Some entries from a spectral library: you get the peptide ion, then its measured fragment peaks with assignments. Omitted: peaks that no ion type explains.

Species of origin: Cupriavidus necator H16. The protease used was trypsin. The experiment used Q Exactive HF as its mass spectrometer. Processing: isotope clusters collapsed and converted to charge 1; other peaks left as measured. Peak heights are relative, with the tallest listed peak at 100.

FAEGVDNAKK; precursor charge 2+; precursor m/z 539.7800
- 102.056 : 3 "immonium E"
- 120.081 : 100 "immonium F"
- 129.102 : 14 "y_1-H2O"
- 130.086 : 2 "y_1-NH3"
- 147.113 : 5 "y_1"
- 173.093 : 3 "internal-AE-CO"
- 187.072 : 2 "internal-EG"
- 191.118 : 32 "a_2"
- 200.140 : 2 "internal-AK"
- 201.087 : 3 "internal-AE"
- 219.113 : 17 "b_2"
- 230.078 : 2 "internal-DN"
- 258.109 : 1 "internal-AEG"
- 275.206 : 3 "y_2"
- 301.115 : 2 "internal-DNA"
- 346.246 : 2 "y_3"
- 348.155 : 1 "b_3"
- 460.287 : 3 "y_4"
- 575.316 : 4 "y_5"
- 674.383 : 1 "y_6"
- 731.405 : 9 "y_7"
- 842.432 : 3 "y_8-H2O"
- 860.447 : 10 "y_8"
- 931.485 : 6 "y_9"
Confidence: 99%

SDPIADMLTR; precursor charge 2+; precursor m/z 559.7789
- 175.071 : 17 "a_2"
- 175.118 : 18 "y_1"
- 203.067 : 17 "b_2"
- 276.168 : 13 "y_2"
- 300.121 : 19 "b_3"
- 520.290 : 30 "y_4"
- 635.321 : 21 "y_5"
- 706.354 : 100 "y_6"
- 819.436 : 27 "y_7"
- 916.494 : 19 "y_8"
Confidence: 99%